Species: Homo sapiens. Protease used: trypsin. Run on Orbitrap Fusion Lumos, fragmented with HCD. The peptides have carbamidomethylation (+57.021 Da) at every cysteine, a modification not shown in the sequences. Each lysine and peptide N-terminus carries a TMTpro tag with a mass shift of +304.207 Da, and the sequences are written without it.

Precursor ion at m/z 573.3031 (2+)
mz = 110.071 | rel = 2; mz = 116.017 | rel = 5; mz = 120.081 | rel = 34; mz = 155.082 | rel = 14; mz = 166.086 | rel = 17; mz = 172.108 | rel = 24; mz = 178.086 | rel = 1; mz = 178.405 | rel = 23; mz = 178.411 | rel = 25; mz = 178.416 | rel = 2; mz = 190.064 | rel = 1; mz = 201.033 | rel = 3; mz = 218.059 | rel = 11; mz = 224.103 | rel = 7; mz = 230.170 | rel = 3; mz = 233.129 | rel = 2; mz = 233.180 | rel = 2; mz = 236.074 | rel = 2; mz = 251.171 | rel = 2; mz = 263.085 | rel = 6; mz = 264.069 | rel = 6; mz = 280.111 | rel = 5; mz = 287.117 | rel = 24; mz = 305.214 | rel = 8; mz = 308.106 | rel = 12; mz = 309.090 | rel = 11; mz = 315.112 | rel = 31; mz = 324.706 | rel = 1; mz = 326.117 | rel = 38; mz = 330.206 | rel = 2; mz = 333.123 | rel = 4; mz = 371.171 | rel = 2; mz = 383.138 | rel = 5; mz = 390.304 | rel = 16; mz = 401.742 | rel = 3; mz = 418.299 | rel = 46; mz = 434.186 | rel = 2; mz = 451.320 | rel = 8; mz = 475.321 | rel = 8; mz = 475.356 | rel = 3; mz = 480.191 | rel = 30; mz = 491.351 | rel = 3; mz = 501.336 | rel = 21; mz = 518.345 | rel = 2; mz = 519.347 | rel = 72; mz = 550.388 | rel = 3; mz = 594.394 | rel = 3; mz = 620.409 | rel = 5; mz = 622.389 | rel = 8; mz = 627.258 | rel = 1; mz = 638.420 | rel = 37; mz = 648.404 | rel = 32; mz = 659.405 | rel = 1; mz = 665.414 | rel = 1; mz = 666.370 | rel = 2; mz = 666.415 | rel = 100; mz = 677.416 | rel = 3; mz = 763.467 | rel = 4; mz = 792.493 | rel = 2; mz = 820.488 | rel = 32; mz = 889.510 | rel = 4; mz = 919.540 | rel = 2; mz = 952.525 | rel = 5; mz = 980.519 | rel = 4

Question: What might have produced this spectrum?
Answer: ITFPGCF, 99%

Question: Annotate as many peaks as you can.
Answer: [(166.086, "y1+"), (326.117, "y2+"), (383.138, "y3+"), (480.191, "y4+"), (627.258, "y5+"), (418.299, "b1+"), (519.347, "b2+"), (666.415, "b3+"), (763.467, "b4+"), (820.488, "b5+"), (980.519, "b6+"), (308.106, "y2-H2O+"), (501.336, "b2-H2O+"), (648.404, "b3-H2O+"), (390.304, "a1+"), (491.351, "a2+"), (638.420, "a3+"), (792.493, "a5+"), (952.525, "a6+"), (155.082, "PG internal"), (190.064, "GC-CO internal"), (218.059, "GC internal"), (315.112, "PGC internal"), (120.081, "F immonium"), (305.214, "intact tag")]

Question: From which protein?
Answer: Isopentenyl-diphosphate Delta-isomerase 1 (IDI1, Q13907), residues 75 to 81.